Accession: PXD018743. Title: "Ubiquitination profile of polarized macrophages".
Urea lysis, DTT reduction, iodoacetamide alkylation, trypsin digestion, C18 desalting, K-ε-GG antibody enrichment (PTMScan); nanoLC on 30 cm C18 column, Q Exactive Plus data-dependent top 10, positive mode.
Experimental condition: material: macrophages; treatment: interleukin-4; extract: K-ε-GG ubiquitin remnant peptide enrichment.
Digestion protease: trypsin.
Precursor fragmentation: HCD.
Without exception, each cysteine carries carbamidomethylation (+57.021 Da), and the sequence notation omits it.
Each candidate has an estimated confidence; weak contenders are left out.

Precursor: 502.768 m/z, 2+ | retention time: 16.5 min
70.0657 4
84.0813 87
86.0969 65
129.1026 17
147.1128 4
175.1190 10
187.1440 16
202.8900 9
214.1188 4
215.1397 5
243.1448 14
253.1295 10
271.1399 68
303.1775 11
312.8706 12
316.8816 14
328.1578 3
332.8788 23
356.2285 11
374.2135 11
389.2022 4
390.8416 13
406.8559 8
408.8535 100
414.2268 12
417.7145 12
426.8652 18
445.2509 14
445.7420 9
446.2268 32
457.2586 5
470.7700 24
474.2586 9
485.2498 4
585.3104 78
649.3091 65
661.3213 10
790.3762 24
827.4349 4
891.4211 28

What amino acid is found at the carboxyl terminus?
R (arginine).

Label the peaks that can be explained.
y(1) +R at 175.1190 | y(3) +AG at 303.1775 | y(4) +A at 374.2135 | y(5) +A at 445.2509 | y(7) +GM(+15.99) at 649.3091 | y(8)(2+) +K(+114.04) at 446.2268 | b(2) +LK(+114.04) at 356.2285 | y(7)-64 at 585.3104 | y(8)-64(2+) at 414.2268 | precursor-64(2+) at 470.7700 | int AAA at 214.1188 | int AAAG at 271.1399 | imm(L/I) at 86.0969

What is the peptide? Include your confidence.
LK(+114.04)GM(+15.99)AAAGR (0.99)

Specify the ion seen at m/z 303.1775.
The signal at m/z 303.1775 is annotated y(3): the last 3 residues (AGR), charge 1+.

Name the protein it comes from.
Disabled homolog 2 (Dab2, P98078), residues 76 to 84.

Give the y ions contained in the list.
y1, y3, y4, y5, y7 and y8.

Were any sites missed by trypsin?
None present.